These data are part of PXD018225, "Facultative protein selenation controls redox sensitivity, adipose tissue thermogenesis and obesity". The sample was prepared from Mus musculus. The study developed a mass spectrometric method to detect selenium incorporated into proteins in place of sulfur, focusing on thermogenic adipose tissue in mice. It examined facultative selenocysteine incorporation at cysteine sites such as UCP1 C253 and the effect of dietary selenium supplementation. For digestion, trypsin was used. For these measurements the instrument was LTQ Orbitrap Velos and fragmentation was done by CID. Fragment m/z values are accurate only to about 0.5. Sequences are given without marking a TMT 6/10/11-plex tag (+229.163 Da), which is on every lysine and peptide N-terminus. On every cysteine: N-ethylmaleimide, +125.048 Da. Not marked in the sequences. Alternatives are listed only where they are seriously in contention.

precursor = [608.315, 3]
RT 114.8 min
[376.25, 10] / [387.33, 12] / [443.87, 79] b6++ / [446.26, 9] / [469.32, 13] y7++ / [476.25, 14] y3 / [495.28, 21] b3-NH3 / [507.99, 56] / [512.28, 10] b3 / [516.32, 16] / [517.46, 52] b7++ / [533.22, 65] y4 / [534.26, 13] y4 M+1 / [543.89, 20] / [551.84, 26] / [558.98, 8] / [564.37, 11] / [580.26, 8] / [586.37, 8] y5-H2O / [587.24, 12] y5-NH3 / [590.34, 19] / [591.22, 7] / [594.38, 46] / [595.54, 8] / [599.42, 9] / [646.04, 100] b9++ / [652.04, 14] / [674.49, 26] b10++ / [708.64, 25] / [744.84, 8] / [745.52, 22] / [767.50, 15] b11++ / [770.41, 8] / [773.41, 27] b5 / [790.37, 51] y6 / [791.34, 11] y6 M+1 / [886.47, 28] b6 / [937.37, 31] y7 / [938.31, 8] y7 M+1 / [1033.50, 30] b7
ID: NPAFNLFWAGWDR - 0.99
Modified residues: only the fixed ones | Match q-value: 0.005 | Taxon: Achromobacter lyticus | Peptide ends: one end was not made by the enzyme